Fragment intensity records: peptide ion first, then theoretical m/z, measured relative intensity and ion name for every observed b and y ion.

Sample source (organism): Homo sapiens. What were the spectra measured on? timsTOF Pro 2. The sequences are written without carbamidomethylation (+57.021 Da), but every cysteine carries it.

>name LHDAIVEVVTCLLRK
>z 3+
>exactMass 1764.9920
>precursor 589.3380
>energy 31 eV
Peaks
251.1503|24 b(2)
303.2139|37 y(2)
345.2100|39 y(5)^2
366.1772|24 b(3)
389.7083|27 b(7)^2
395.7338|31 y(6)^2
416.2980|41 y(3)
437.2143|12 b(4)
445.2680|28 y(7)^2
488.7767|38 b(9)^2
494.8022|33 y(8)^2
529.3820|31 y(4)
539.3006|22 b(10)^2
550.2984|36 b(5)
559.3235|23 y(9)^2
608.8577|37 y(10)^2
649.3668|25 b(6)
689.4127|44 y(5)
700.9183|37 y(12)^2
758.4318|100 y(13)^2
778.4094|70 b(7)
790.4604|31 y(6)
877.4778|22 b(8)
889.5288|25 y(7)
976.5462|25 b(9)
988.5972|13 y(8)
1117.6398|10 y(9)
1216.7083|5 y(10)
1652.9153|2 y(14)
$$$$

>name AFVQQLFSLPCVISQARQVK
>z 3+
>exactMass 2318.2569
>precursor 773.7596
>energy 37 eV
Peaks
219.1128|78 b(2)
318.1812|43 b(3)
530.3409|49 y(4)
574.2984|54 b(5)
601.3780|75 y(5)
643.3559|56 y(11)^2
687.3824|36 b(6)
699.8979|64 y(12)^2
729.4366|56 y(6)
743.4139|90 y(13)^2
816.4686|33 y(7)
816.9481|100 y(14)^2
834.4509|68 b(7)
873.4902|51 y(15)^2
929.5527|34 y(8)
937.5195|79 y(16)^2
1001.5488|98 y(17)^2
1028.6211|51 y(9)
1034.5669|59 b(9)
1051.0830|39 y(18)^2
1131.6198|46 b(10)
1285.7045|20 y(11)
$$$$

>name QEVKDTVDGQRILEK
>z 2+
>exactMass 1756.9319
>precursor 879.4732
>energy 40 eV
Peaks
600.2988|53 b(5)
701.3464|47 b(6)
843.5047|92 y(7)
915.4418|47 b(8)
958.5316|67 y(8)
1100.5219|100 b(10)
1158.6477|57 y(10)
$$$$

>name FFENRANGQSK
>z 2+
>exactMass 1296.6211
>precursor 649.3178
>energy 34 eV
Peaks
234.1448|65 y(2)
295.1441|57 b(2)
533.2678|71 y(5)
538.2296|45 b(4)
604.3049|59 y(6)
694.3307|36 b(5)
760.4060|28 y(7)
765.3679|34 b(6)
874.4490|47 y(8)
879.4108|19 b(7)
936.4323|92 b(8)
1003.4915|38 y(9)
1064.4908|63 b(9)
1151.5228|100 b(10)
$$$$

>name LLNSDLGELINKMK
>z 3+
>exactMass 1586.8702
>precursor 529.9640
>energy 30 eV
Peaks
278.1533|64 y(2)
341.2183|40 b(3)
520.2912|48 y(4)
523.3074|73 y(9)^2
543.2773|35 b(5)
624.3369|63 y(11)^2
633.3752|53 y(5)
681.3583|100 y(12)^2
737.9003|8 y(13)^2
746.4593|12 y(6)
842.4254|44 b(8)
875.5019|20 y(7)
932.5234|21 y(8)
955.5095|35 b(9)
1045.6074|21 y(9)
1160.6344|40 y(10)
$$$$

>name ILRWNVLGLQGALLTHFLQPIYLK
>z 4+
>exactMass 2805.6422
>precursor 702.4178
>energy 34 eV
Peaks
342.2030|25 b(5)^2
383.2765|46 b(3)
391.7372|67 b(6)^2
423.2602|55 y(3)
533.3320|36 b(9)^2
597.3613|26 b(10)^2
625.8721|27 b(11)^2
630.3610|75 y(10)^2
633.3970|48 y(5)
683.3987|100 b(5)
686.9030|78 y(11)^2
743.4451|38 y(12)^2
761.4556|29 y(6)
778.9636|73 y(13)^2
782.4672|27 b(6)
807.4743|37 y(14)^2
871.5036|78 y(15)^2
874.5397|56 y(7)
895.5512|53 b(7)
952.5727|33 b(8)
956.5564|73 y(17)^2
1013.0984|66 y(18)^2
1021.6081|40 y(8)
1065.6567|51 b(9)
1087.6335|64 b(19)^2
1158.6670|24 y(9)
1192.7019|36 b(21)^2
1259.7147|45 y(10)
1321.7739|5 b(12)
1372.7987|49 y(11)
$$$$

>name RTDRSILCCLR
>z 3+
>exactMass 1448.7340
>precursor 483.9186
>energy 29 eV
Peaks
265.1457|75 b(4)^2
288.2030|58 y(2)
308.6617|83 b(5)^2
373.1830|53 b(3)
448.2337|66 y(3)
501.7611|48 b(8)^2
581.7764|56 b(9)^2
596.7999|69 y(9)^2
608.2643|92 y(4)
638.3185|66 b(10)^2
647.3237|100 y(10)^2
721.3484|51 y(5)
729.4002|35 b(6)
921.4645|31 y(7)
$$$$

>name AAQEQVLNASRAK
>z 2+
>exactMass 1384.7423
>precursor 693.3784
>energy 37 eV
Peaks
271.1401|80 b(3)
400.1827|100 b(4)
461.2831|51 y(4)
528.2413|72 b(5)
532.3202|62 y(5)
627.3097|54 b(6)
646.3631|60 y(6)
740.3937|61 b(7)
759.4471|61 y(7)
858.5156|76 y(8)
925.4738|46 b(9)
986.5742|78 y(9)
1012.5058|30 b(10)
1115.6167|82 y(10)
1243.6753|83 y(11)
$$$$

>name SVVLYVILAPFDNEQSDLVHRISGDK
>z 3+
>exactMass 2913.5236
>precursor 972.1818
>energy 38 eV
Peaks
399.2602|39 b(4)
562.3235|38 b(5)
661.3920|47 b(6)
774.4760|51 b(7)
887.5601|39 b(8)
958.5972|36 b(9)
978.9741|100 y(17)^2
1014.4927|54 y(18)^2
1071.0347|30 y(19)^2
1120.5835|41 b(20)^2
1127.5768|40 y(20)^2
1177.1110|43 y(21)^2
1202.7184|40 b(11)
1258.6426|33 y(22)^2
1364.7189|30 y(24)^2
1384.7163|52 b(25)^2
$$$$